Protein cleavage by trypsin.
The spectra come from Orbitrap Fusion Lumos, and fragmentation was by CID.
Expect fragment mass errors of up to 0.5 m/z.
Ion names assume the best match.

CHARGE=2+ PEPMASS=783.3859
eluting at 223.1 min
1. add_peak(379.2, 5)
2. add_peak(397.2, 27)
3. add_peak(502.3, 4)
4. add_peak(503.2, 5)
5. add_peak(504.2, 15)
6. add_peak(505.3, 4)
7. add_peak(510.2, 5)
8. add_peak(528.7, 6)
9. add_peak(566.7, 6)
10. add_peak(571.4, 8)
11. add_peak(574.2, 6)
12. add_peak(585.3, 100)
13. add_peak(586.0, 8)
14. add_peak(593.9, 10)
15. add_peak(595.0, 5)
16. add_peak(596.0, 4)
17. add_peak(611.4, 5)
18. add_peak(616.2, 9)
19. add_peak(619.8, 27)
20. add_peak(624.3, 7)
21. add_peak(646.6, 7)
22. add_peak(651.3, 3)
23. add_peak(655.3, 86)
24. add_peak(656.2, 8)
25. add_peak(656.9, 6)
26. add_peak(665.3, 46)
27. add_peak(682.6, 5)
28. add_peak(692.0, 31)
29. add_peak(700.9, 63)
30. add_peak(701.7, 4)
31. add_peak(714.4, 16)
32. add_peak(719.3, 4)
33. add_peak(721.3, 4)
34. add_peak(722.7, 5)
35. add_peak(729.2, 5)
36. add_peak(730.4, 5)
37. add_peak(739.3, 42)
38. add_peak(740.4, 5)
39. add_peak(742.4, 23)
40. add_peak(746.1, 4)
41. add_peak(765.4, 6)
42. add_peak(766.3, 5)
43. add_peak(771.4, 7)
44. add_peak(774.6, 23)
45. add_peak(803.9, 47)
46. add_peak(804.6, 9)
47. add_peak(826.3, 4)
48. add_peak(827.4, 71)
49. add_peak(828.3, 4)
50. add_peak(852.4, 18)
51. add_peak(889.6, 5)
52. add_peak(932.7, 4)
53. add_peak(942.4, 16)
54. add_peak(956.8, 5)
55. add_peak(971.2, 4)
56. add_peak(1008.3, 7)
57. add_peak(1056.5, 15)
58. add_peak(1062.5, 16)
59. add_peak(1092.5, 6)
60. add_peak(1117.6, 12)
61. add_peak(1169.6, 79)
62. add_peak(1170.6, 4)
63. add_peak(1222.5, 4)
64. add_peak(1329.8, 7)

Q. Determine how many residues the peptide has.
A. Length: 11 residues.

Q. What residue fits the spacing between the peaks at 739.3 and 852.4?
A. The observed gap, 113.1, agrees with the residue mass of leucine or isoleucine (L/I), 113.1.

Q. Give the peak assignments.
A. 397.2 y3+ +C(+57.02)AF, 510.2 y4+ +I, 624.3 y5+ +N, 739.3 y6+ +D, 852.4 y7+ +I, 1062.5 y9+ +PL, 1222.5 y10+ +C(+57.02), 504.2 b2+ +(+229.16)-NC(+57.02), 714.4 b4+ +PL, 827.4 b5+ +I, 942.4 b6+ +D, 1056.5 b7+ +N, 1169.6 b8+ +I, 1329.8 b9+ +C(+57.02), 379.2 y3-H2O+, 721.3 y6-H2O+, 774.6 precursor-H2O++, 505.3 b2+ M+1, 740.4 y6+ M+1, 828.3 b5+ M+1, 1170.6 b8+ M+1

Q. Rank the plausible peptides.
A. (+229.16)-NC(+57.02)PLIDNIC(+57.02)AF [very high]

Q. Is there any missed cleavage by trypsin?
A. No, none.

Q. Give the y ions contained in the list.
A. y3, y4, y5, y6, y7, y9 and y10.

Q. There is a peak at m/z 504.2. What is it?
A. It is b2+ at m/z 504.2: the first 2 residues (NC), charge 1+.